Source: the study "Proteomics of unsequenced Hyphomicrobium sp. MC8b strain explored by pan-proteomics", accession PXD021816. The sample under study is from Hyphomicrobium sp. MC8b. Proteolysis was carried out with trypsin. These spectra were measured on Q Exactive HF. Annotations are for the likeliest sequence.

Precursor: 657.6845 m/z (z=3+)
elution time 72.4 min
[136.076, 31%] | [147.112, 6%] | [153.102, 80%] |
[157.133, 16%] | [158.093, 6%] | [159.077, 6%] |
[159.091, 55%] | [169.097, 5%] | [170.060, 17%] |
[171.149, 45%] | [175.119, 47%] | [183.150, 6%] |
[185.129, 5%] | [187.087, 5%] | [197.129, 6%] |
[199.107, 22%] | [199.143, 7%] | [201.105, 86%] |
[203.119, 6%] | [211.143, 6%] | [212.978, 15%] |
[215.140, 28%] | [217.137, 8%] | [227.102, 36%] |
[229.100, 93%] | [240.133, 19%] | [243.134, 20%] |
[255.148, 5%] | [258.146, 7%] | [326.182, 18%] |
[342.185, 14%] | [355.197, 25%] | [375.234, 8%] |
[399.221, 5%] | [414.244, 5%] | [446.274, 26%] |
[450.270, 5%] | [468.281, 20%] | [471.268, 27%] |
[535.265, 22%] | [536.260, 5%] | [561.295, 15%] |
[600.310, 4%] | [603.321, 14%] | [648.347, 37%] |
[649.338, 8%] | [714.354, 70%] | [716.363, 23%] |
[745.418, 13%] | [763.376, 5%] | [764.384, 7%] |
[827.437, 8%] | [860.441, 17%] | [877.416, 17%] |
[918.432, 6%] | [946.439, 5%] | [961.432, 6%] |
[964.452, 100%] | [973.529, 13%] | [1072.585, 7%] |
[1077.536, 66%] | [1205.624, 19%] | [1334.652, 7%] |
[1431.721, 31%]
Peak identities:
m/z 175.119: y1
m/z 375.234: y3
m/z 535.265: y4
m/z 648.347: y5
m/z 763.376: y6
m/z 877.416: y7
m/z 964.452: y8
m/z 1077.536: y9
m/z 1205.624: y10
m/z 603.321: y10^2+
m/z 1334.652: y11
m/z 1431.721: y12
m/z 716.363: y12^2+
m/z 199.143: b2
m/z 158.093: y1-17
m/z 946.439: y8-18
m/z 764.384: y13-17^2+
m/z 171.149: a2
m/z 342.185: internal PML
m/z 355.197: internal PEK
m/z 468.281: internal LPEK
Candidates:
#1 VVPMLPEKISNDLC(cam)SLR	very strong
Monoisotopic mass: 1970.0329 Da; Mass error: -0.6 ppm; Matched intensity: 38%; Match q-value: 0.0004; Measured neutral mass: 1970.032 Da; Stretches of unproven order: P3-L5, S15-L16